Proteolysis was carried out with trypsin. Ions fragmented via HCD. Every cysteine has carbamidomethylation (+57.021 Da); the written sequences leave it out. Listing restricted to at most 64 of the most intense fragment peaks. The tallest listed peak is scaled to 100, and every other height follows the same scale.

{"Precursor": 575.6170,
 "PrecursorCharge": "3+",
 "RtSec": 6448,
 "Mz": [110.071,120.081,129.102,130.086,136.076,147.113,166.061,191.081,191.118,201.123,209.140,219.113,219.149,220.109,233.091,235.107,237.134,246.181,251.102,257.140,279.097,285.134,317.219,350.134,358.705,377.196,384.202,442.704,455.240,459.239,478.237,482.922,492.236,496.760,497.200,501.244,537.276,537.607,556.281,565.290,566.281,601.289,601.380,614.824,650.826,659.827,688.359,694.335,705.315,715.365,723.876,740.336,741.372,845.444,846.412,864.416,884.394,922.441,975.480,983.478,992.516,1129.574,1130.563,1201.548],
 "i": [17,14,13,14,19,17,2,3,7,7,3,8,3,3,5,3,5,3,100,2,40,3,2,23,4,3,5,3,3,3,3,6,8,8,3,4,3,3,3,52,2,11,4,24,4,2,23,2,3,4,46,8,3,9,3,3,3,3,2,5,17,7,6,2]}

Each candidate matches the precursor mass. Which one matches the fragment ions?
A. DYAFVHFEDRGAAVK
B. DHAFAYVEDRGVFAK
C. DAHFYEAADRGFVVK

A: DYAFVHFEDRGAAVK. Compare the matched b and y ions: 17 for A, 1 for B and 3 for C.

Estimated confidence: 99%
What each peak is: {"110.071": "immonium H", "120.081": "immonium F", "129.102": "y1-H2O+", "130.086": "y1-NH3+", "136.076": "immonium Y", "147.113": "y1+", "191.118": "int. AF-CO", "209.140": "int. VH-CO", "219.113": "int. AF", "235.107": "int. YA", "237.134": "int. VH", "246.181": "y2+", "251.102": "a2+", "257.140": "int. HF-CO", "279.097": "b2+", "285.134": "int. HF", "317.219": "y3+", "350.134": "b3+", "358.705": "y7++", "384.202": "int. FVH", "455.240": "int. AFVH", "459.239": "y12+++", "482.922": "y13+++", "496.760": "y9++", "497.200": "b4+", "537.276": "y14+++", "537.607": "y14+++ iso1", "556.281": "y10-H2O++", "565.290": "y10++", "601.380": "y6+", "614.824": "y11++", "688.359": "y12++", "715.365": "y13-NH3++", "723.876": "y13++", "740.336": "b13++", "845.444": "y8+", "975.480": "y9-NH3+", "992.516": "y9+", "1129.574": "y10+"}